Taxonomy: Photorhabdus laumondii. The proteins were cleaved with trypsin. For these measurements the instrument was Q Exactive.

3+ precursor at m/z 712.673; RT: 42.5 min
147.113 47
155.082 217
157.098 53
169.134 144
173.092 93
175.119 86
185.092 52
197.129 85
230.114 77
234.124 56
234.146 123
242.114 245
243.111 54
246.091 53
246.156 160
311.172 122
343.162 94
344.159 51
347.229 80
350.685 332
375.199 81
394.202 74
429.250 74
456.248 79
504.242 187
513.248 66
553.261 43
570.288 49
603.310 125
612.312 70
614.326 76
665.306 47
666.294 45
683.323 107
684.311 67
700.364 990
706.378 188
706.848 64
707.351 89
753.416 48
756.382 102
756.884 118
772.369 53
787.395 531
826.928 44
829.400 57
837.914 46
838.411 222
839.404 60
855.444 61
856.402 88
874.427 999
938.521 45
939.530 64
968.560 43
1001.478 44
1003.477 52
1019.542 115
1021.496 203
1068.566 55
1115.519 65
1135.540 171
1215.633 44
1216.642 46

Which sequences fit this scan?
ATSPVNMATQNFSSPVEEAR
Estimated confidence: firm

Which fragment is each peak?
175.12 = y1+, 246.16 = y2+, 375.20 = y3+, 504.24 = y4+, 603.31 = y5+, 700.36 = y6+, 350.69 = y6++, 787.40 = y7+, 394.20 = y7++, 874.43 = y8+, 1021.50 = y9+, 1135.54 = y10+, 173.09 = b2+, 456.25 = b5+, 570.29 = b6+, 772.37 = b8+, 1001.48 = b10+, 1115.52 = b11+, 1003.48 = y9-H2O+, 155.08 = b2-H2O+, 242.11 = b3-H2O+, 553.26 = b6-NH3+, 683.32 = b7-H2O+, 157.10 = int SP-CO, 169.13 = int PV-CO, 185.09 = int SP, 197.13 = int PV, 230.11 = int TQ, 243.11 = int QN, 246.09 = int NM, 311.17 = int PVN, 344.16 = int TQN, 513.25 = int PVNMA

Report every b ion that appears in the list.
b2, b5, b6, b8, b10 and b11.

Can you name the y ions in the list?
y1, y2, y3, y4, y5, y6, y7, y8, y9 and y10.